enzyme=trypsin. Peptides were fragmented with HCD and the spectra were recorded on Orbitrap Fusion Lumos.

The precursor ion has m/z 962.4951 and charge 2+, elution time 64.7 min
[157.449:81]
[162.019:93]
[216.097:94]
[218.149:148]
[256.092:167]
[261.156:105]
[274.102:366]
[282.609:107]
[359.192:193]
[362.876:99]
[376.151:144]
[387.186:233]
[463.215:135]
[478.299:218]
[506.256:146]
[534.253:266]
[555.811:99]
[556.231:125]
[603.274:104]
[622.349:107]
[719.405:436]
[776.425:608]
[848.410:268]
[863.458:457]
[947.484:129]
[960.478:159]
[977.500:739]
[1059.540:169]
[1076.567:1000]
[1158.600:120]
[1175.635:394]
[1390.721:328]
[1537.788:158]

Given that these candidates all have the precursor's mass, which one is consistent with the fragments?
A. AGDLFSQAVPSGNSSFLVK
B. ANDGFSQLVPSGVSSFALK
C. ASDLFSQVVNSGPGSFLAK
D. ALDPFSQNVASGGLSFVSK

C, i.e. ASDLFSQVVNSGPGSFLAK.

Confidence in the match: 99%
Identified fragments: {"216.097": "int SQ", "218.149": "y2", "256.092": "b3-18", "261.156": "int LF", "274.102": "b3", "359.192": "a4", "387.186": "b4", "463.215": "int SDLF", "478.299": "y4", "506.256": "a5", "534.253": "b5", "603.274": "b6-18", "622.349": "y6", "719.405": "y7", "776.425": "y8", "848.410": "b8", "863.458": "y9", "947.484": "b9", "960.478": "y10-17", "977.500": "y10", "1059.540": "y11-17", "1076.567": "y11", "1158.600": "y12-17", "1175.635": "y12", "1390.721": "y14", "1537.788": "y15"}